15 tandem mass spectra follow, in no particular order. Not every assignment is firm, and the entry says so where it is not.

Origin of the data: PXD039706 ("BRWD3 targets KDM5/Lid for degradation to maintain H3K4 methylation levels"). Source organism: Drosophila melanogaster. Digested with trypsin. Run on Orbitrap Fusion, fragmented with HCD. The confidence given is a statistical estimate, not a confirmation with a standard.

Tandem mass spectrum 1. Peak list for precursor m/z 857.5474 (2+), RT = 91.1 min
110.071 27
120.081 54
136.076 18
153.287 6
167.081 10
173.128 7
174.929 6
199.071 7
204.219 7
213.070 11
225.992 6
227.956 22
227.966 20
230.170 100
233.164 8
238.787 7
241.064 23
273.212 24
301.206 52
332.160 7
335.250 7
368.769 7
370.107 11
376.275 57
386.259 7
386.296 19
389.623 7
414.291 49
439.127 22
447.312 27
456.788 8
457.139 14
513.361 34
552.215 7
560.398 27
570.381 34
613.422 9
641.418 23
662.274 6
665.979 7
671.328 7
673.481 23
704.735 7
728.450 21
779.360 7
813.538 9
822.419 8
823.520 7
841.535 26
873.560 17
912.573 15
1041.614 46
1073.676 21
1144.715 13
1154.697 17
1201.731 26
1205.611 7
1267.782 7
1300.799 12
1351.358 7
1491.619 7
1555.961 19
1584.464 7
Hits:
- (tmt)-AIVGASLAEILAK(tmt) (99%)
Theoretical neutral mass: 1713.0806 Da
Assignments: 376.275 y1 +K(tmt); 447.312 y2 +A; 560.398 y3 +L; 673.481 y4 +I; 873.560 y6 +AE; 1073.676 y8 +SL; 1144.715 y9 +A; 1201.731 y10 +G; 1300.799 y11 +V; 301.206 b1 +(tmt)-A; 414.291 b2 +I; 513.361 b3 +V; 570.381 b4 +G; 641.418 b5 +A; 728.450 b6 +S; 841.535 b7 +L; 912.573 b8 +A; 1041.614 b9 +E; 1154.697 b10 +I; 1267.782 b11 +L; 823.520 b7-18; 273.212 a1; 386.296 a2; 613.422 a5; 813.538 a7; 230.170 intact tag

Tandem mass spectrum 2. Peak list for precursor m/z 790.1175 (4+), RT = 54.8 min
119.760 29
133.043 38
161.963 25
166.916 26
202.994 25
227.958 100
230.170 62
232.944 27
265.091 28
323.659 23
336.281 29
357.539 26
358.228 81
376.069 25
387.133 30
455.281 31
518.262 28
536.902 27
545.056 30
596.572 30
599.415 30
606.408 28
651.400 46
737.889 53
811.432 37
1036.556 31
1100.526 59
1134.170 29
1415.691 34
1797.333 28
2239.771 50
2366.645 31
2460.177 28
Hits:
- (tmt)-GAPPVC(cam)QPEC(cam)VVSSEC(cam)APNQAC(cam)LNQR (60%)
- anything else (40%)
Assignments: 1100.526 y9; 358.228 b2 +(tmt)-GA; 455.281 b3 +P; 651.400 b5 +PV; 811.432 b6 +C(cam); 387.133 int. PEC(cam); 133.043 immonium C(cam); 230.170 intact tag

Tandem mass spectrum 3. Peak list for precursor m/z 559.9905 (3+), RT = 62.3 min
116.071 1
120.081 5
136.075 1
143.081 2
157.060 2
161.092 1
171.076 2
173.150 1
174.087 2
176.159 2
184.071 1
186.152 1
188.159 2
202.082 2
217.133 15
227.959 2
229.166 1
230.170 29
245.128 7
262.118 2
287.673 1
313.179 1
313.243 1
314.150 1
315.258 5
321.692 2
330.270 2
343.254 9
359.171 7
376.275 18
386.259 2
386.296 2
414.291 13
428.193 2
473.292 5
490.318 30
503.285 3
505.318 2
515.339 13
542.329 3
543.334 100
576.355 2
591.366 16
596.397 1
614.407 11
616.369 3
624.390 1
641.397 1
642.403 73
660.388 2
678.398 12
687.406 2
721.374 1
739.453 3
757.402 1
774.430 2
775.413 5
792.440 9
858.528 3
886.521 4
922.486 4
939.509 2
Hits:
- (tmt)-IAEVPFNSTNK(tmt) (99%)
Theoretical neutral mass: 1676.9503 Da
Assignments: 376.275 y1 +K(tmt); 490.318 y2 +N; 591.366 y3 +T; 678.398 y4 +S; 792.440 y5 +N; 939.509 y6 +F; 343.254 b1 +(tmt)-I; 414.291 b2 +A; 543.334 b3 +E; 642.403 b4 +V; 739.453 b5 +P; 886.521 b6 +F; 473.292 y2-17; 287.673 y3-17^2; 660.388 y4-18; 774.430 y5-18; 775.413 y5-17; 922.486 y6-17; 624.390 b4-18; 315.258 a1; 386.296 a2; 515.339 a3; 614.407 a4; 858.528 a6; 174.087 int. NS-28; 184.071 int. NS-18; 202.082 int. NS; 217.133 int. PF-28; 245.128 int. PF; 262.118 int. FN; 359.171 int. PFN; 120.081 immonium F; 230.170 intact tag

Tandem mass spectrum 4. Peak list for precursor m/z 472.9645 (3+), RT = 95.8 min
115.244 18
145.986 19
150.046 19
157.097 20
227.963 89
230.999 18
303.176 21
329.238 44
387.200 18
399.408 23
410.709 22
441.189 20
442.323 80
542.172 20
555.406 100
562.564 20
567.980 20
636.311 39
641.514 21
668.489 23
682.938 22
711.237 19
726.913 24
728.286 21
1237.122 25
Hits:
- (tmt)-VLLLLTMTQR (99%)
Theoretical neutral mass: 1415.8737 Da
Assignments: 303.176 y2 +QR; 636.311 y5 +TMT; 329.238 b1 +(tmt)-V; 442.323 b2 +L; 555.406 b3 +L; 668.489 b4 +L; 387.200 y3-17

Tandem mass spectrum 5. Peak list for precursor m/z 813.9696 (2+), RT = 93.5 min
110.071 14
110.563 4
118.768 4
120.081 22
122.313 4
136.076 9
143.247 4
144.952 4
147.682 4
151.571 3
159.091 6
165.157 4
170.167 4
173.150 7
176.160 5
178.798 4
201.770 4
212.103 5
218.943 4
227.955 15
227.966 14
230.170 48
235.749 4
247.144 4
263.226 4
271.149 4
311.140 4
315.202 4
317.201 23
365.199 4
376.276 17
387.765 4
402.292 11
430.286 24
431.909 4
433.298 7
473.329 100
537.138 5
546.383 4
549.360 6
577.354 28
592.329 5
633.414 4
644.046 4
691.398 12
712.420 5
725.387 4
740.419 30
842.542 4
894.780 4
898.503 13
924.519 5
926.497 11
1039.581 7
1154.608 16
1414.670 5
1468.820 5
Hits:
- (tmt)-SIFYWIDPK(tmt) (99%)
Theoretical neutral mass: 1625.9223 Da
Assignments: 376.276 y1 +K(tmt); 473.329 y2 +P; 317.201 b1 +(tmt)-S; 430.286 b2 +I; 577.354 b3 +F; 740.419 b4 +Y; 926.497 b5 +W; 1039.581 b6 +I; 1154.608 b7 +D; 402.292 a2; 549.360 a3; 712.420 a4; 898.503 a5; 311.140 int. FY; 120.081 immonium F; 136.076 immonium Y; 159.091 immonium W; 230.170 intact tag

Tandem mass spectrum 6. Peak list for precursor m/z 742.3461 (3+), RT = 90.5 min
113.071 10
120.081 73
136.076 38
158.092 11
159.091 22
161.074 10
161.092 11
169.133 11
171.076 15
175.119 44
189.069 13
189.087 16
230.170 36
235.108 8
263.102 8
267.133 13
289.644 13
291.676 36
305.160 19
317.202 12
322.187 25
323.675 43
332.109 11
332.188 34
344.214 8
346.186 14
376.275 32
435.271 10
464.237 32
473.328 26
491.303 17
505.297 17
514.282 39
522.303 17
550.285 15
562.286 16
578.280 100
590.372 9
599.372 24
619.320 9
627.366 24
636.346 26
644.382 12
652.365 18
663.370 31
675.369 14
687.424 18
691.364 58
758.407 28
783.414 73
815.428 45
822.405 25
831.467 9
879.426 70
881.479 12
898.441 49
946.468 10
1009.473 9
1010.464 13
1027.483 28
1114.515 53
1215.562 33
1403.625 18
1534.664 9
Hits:
- (tmt)-SM(ox)NIMGMTSEDFNSIFR (99%)
Theoretical neutral mass: 2224.0166 Da
Assignments: 175.119 y1 +R; 322.187 y2 +F; 435.271 y3 +I; 522.303 y4 +S; 636.346 y5 +N; 783.414 y6 +F; 898.441 y7 +D; 1027.483 y8 +E; 1114.515 y9 +S; 1215.562 y10 +T; 1403.625 y12 +GM; 1534.664 y13 +M; 317.202 b1 +(tmt)-S; 464.237 b2 +M(ox); 578.280 b3 +N; 691.364 b4 +I; 822.405 b5 +M; 879.426 b6 +G; 1010.464 b7 +M; 158.092 y1-17; 305.160 y2-17; 619.320 y5-17; 1009.473 y8-18; 514.282 b3-64; 627.366 b4-64; 758.407 b5-64; 815.428 b6-64; 946.468 b7-64; 550.285 a3; 663.370 a4; 161.074 int. MG-28; 161.092 int. TS-28; 171.076 int. TS-18; 189.069 int. MG; 189.087 int. TS; 235.108 int. DF-28; 263.102 int. DF; 332.109 int. SED; 120.081 immonium F; 230.170 intact tag

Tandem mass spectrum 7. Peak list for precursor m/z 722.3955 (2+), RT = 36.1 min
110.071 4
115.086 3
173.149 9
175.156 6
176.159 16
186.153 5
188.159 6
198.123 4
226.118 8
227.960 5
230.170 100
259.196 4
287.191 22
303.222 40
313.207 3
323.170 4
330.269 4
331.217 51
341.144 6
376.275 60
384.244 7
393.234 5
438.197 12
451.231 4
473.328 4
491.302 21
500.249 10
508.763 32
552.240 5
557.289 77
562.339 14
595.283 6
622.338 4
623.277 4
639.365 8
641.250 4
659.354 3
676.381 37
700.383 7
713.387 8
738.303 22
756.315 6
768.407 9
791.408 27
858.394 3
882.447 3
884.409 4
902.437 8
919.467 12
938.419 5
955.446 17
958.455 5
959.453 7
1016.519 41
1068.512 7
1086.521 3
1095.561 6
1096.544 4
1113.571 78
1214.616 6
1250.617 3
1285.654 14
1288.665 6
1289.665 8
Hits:
- (tmt)-TPPQDNADK(tmt) (99%)
Theoretical neutral mass: 1442.7771 Da
Assignments: 376.275 y1 +K(tmt); 491.302 y2 +D; 562.339 y3 +A; 676.381 y4 +N; 791.408 y5 +D; 919.467 y6 +Q; 1016.519 y7 +P; 508.763 y7^2; 1113.571 y8 +P; 557.289 y8^2; 331.217 b1 +(tmt)-T; 768.407 b5; 882.447 b6 +N; 1068.512 b8 +AD; 659.354 y4-17; 902.437 y6-17; 451.231 y6-18^2; 500.249 y7-17^2; 1095.561 y8-18; 1096.544 y8-17; 303.222 a1; 713.387 prec-18^2; 198.123 int. PQ-28; 226.118 int. PQ; 323.170 int. PPQ; 341.144 int. PQD; 438.197 int. PPQD; 552.240 int. PPQDN; 623.277 int. PPQDNA; 641.250 int. PQDNAD; 230.170 intact tag

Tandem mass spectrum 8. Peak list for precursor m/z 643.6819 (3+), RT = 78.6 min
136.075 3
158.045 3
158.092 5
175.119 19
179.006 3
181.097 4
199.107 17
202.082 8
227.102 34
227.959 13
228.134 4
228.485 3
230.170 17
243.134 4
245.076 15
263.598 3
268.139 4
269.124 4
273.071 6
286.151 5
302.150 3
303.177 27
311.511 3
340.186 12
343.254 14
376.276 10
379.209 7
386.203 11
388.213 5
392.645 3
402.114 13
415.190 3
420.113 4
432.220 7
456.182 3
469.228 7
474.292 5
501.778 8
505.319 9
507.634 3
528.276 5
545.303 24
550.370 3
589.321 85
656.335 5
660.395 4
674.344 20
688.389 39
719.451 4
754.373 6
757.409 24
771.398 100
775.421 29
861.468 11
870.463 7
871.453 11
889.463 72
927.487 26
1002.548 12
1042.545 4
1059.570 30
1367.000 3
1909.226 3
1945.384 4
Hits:
- (tmt)-LMDVSNLGVPEIEQR (99%)
Theoretical neutral mass: 1928.0240 Da
Assignments: 175.119 y1 +R; 303.177 y2 +Q; 432.220 y3 +E; 545.303 y4 +I; 674.344 y5 +E; 771.398 y6 +P; 386.203 y6^2; 870.463 y7 +V; 927.487 y8 +G; 343.254 b1 +(tmt)-L; 474.292 b2 +M; 589.321 b3 +D; 688.389 b4 +V; 775.421 b5 +S; 889.463 b6 +N; 1002.548 b7 +L; 1059.570 b8 +G; 158.092 y1-17; 286.151 y2-17; 415.190 y3-17; 528.276 y4-17; 656.335 y5-18; 754.373 y6-17; 757.409 b5-18; 871.453 b6-18; 1042.545 b8-17; 660.395 a4; 861.468 a6; 199.107 int. PE-28; 202.082 int. SN; 227.102 int. PE; 228.134 int. NL; 243.134 int. EI; 340.186 int. PEI; 469.228 int. PEIE; 230.170 intact tag

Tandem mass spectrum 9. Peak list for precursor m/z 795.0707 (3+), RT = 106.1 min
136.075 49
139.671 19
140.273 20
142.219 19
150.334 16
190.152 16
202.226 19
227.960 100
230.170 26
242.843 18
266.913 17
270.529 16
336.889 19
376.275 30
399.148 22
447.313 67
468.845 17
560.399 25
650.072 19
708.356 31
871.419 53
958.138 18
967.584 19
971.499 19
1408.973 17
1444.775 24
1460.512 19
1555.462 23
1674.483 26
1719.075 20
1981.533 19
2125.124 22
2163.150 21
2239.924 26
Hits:
- (tmt)-YWEYVYEDSMDLIAK(tmt) (90%)
Theoretical neutral mass: 2382.1859 Da
Assignments: 376.275 y1 +K(tmt); 447.313 y2 +A; 560.399 y3 +I; 708.356 b3 +(tmt)-YWE; 871.419 b4 +Y; 136.075 immonium Y; 230.170 intact tag

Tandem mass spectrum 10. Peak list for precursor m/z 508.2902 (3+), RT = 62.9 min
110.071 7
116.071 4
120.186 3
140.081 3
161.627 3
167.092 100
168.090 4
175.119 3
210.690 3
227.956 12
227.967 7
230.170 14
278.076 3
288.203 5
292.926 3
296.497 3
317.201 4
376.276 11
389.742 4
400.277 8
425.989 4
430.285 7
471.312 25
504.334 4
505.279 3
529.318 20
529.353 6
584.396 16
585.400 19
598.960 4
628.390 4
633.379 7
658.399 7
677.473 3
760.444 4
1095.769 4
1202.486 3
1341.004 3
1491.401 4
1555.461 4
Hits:
- (tmt)-SLVETMEQK(tmt) (90%)
Theoretical neutral mass: 1521.8478 Da
Assignments: 376.276 y1 +K(tmt); 504.334 y2 +Q; 633.379 y3 +E; 317.201 b1 +(tmt)-S; 430.285 b2 +L; 529.353 b3 +V; 658.399 b4 +E; 230.170 intact tag

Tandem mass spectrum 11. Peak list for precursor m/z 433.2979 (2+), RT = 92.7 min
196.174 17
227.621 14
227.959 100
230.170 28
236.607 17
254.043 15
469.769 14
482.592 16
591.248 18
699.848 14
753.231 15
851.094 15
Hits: unknown

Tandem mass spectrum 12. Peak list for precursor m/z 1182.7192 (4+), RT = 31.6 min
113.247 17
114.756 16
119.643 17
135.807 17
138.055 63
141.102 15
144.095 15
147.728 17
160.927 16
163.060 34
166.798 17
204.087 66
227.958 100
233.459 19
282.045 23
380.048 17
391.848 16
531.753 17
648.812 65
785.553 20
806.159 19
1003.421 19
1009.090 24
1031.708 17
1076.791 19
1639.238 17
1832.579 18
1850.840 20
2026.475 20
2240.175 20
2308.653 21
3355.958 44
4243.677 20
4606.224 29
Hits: none found

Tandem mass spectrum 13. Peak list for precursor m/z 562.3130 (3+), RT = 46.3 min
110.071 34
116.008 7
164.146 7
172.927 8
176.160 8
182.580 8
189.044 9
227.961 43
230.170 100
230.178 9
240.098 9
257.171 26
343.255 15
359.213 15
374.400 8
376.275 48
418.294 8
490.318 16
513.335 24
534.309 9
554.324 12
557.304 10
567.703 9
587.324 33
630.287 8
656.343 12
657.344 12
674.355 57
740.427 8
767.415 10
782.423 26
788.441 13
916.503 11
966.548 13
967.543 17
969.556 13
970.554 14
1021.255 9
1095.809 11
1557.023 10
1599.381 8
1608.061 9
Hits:
- (tmt)-EIDSLQQEHK(tmt) (75%)
- anything else (25%)
Assignments: 376.275 y1 +K(tmt); 513.335 y2 +H; 257.171 y2^2; 359.213 b1 +(tmt)-E; 587.324 b3 +ID; 674.355 b4 +S; 656.343 b4-18; 110.071 immonium H; 230.170 intact tag

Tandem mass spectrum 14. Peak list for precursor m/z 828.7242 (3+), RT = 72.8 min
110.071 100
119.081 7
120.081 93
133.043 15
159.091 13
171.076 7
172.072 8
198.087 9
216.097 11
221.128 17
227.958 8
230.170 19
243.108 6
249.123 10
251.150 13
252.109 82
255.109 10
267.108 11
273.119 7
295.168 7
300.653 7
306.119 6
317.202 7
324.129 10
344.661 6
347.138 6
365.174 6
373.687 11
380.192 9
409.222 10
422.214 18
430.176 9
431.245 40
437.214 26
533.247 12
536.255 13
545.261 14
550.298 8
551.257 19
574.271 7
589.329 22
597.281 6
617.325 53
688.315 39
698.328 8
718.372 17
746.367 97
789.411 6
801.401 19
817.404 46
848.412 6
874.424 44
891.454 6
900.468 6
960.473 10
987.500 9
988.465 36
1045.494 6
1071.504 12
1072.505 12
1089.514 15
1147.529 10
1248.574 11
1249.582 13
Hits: none found

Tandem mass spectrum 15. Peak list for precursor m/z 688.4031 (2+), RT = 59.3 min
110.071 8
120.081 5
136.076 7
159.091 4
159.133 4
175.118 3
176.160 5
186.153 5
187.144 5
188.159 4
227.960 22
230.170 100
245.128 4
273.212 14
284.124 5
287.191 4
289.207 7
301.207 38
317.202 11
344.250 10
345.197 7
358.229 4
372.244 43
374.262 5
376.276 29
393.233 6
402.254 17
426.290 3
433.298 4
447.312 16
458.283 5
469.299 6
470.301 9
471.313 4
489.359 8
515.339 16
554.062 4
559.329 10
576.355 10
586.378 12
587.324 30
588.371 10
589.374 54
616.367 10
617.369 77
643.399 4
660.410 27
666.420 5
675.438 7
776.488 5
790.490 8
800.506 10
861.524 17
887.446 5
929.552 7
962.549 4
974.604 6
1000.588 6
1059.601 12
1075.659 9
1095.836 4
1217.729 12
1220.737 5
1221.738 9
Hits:
- (tmt)-SPGETWIK(tmt) (85%)
- anything else (15%)
Theoretical neutral mass: 1374.7913 Da
Assignments: 376.276 y1 +K(tmt); 489.359 y2 +I; 675.438 y3 +W; 776.488 y4 +T; 962.549 y6 +GE; 1059.601 y7 +P; 317.202 b1 +(tmt)-S; 887.446 b6; 289.207 a1; 159.091 immonium W; 230.170 intact tag